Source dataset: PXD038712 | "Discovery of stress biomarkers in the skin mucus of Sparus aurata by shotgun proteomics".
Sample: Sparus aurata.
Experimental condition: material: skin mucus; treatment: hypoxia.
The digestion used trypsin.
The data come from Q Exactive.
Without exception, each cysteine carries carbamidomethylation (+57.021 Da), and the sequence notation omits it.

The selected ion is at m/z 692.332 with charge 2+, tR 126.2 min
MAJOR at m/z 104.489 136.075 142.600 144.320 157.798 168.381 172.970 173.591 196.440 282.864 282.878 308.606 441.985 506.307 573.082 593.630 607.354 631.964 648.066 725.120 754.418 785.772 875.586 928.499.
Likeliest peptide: STYDYFTLAFR [probable, 90%]
PTMs: none | Formula: C66H90N14O19 | Observed mass: 1382.649 Da | Order not fixed by the main ion series: S1-Y5, L8-R11
Identified fragments:
ion	m/z
imm(Y)	136.075
y(6)	754.418
y(5)	607.354
y(4)	506.307